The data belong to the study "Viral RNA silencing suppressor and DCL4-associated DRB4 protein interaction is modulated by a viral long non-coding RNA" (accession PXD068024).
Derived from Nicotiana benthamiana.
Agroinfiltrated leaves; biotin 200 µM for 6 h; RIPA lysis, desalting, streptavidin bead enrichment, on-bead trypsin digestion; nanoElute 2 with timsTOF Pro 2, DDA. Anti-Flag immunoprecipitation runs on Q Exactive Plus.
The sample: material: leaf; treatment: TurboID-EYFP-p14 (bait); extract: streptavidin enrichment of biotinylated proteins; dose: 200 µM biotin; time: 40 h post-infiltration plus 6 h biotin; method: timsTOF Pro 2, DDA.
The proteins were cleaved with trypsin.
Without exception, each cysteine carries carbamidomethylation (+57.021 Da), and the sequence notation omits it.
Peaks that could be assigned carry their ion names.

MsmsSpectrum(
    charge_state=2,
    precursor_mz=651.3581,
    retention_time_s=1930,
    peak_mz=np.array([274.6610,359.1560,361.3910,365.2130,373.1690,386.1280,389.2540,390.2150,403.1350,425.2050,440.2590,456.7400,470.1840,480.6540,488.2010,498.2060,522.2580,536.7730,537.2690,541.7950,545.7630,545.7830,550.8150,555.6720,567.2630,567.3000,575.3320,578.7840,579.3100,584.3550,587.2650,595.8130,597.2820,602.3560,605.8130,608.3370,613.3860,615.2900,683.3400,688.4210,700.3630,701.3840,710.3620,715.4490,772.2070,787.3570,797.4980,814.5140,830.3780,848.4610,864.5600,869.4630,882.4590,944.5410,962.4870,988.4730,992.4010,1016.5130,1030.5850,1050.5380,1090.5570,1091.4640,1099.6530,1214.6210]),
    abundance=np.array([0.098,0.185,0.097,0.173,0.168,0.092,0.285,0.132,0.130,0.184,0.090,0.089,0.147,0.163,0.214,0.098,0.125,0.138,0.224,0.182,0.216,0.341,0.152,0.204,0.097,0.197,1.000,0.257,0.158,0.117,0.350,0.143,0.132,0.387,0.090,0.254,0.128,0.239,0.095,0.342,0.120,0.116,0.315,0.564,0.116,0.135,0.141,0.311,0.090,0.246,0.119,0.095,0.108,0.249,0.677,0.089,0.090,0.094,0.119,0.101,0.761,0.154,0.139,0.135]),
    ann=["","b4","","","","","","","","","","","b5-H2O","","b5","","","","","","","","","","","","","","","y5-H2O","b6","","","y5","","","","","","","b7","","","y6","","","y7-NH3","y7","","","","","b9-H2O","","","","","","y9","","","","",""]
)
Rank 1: SPSSEVISILNR [strong, 90%]
Mods: none
Elemental formula: C55H96N16O20
Monoisotopic mass: 1300.6987 Da
Mass error: +2.3 ppm
Explained intensity: 21%
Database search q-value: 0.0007
Measured neutral mass: 1300.702 Da
Stretches of unproven order: S1-S3, S8-R12